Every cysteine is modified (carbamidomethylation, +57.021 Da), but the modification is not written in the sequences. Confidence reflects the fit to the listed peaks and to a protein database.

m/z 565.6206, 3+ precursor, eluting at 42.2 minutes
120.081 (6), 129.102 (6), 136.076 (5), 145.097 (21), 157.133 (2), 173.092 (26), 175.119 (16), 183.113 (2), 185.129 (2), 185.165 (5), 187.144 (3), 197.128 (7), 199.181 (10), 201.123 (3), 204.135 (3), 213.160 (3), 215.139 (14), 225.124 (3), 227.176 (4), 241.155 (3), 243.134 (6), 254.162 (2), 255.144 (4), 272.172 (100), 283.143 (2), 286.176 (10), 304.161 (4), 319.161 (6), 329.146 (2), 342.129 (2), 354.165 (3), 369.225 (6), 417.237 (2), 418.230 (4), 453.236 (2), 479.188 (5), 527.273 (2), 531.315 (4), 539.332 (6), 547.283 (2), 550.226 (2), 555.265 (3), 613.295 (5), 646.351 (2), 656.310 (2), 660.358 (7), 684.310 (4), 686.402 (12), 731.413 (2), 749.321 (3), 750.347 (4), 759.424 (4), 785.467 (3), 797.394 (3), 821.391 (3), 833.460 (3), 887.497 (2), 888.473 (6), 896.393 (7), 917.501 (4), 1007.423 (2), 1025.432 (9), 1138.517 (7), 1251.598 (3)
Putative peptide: TALLEFAQAHPEDPR - 0.99
Mods: none; Formula: C75H115N21O24; Precursor mass error: -1.4 ppm; Intensity explained: 58%; Protein match: Chaperone protein DnaJ (dnaJ, Q0RBC2); Position in protein: 374-388; Measured neutral mass: 1693.840 Da; Residues whose order the peaks leave open: T1-A2, L4-Q8, P11-D13
Peaks accounted for: 175.119 (y1) | 272.172 (y2) | 613.295 (y5) | 750.347 (y6) | 821.391 (y7) | 173.092 (b2) | 286.176 (b3) | 254.162 (y2-H2O) | 255.144 (y2-NH3) | 145.097 (a2) | 157.133 (internal-AL-CO) | 185.129 (internal-AL) | 199.181 (internal-LL-CO) | 215.139 (internal-LE-CO) | 225.124 (internal-LE-H2O) | 227.176 (internal-LL) | 243.134 (internal-LE) | 342.129 (internal-PED) | 479.188 (internal-HPED) | 120.081 (imm F)
Likely interfering peptide: TGSTVFGLPPR (2+), giving 369.225 (y3) | 539.332 (y5) | 686.402 (y6) | 785.467 (y7)

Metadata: The sample material stems from Frankia alni ACN14a. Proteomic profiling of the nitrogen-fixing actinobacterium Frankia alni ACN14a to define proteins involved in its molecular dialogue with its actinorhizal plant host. Sample details: strain: ACN14a. Cleaved with trypsin. These spectra were measured on Q Exactive.